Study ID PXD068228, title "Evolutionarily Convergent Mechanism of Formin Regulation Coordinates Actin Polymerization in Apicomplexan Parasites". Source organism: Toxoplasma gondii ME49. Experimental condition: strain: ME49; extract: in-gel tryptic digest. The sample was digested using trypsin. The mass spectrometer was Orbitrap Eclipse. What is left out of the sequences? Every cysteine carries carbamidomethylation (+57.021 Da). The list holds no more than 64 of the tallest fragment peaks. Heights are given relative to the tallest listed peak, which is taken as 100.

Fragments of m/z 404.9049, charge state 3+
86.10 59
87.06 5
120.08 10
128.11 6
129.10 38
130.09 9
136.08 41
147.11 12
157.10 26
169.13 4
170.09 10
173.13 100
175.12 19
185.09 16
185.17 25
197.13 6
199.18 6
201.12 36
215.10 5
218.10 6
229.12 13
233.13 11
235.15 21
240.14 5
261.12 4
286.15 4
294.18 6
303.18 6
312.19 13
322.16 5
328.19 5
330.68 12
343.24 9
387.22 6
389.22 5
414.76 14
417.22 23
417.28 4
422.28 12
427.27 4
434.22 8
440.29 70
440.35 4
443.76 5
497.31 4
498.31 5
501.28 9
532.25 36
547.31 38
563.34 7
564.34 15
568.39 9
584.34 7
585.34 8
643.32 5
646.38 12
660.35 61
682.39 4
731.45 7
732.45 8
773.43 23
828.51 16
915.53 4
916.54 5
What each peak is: 173.13 a2; 440.29 y4; 86.10 imm(L/I); 136.08 imm(Y); 129.10 y1-H2O; 201.12 b2; 157.10 int(PS-CO); 773.43 b7; 185.09 int(PS); 828.51 y7; 414.76 y7++; 147.11 y1; 422.28 y4-H2O; 233.13 int(PY-CO); 130.09 y1-NH3; 343.24 y3; 568.39 y5; 731.45 y6; 563.34 y10++; 197.13 int(PV); 387.22 b7++; 294.18 int(PPV); 389.22 int(PYK); 916.54 y8 13C; 915.53 y8; 261.12 int(PY); 682.39 int(PYKPPV); 169.13 int(PV-CO)
Possible identities:
* SLPSPYKPPVK, 99%
Modifications: none
Calculated monoisotopic mass: 1211.6914 Da
Precursor error: +1.2 ppm
Bonds covered: 9 of 10
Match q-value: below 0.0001
Protein match: AGC kinase (TGME49_226030, A0A125YVN4)
Location: 302-312
Further peaks fit a co-eluting peptide: LVDLIKDNQR [z=3] - 175.12 y1; 303.18 y2; 328.19 b3; 417.22 y3; 532.25 y4; 660.35 y5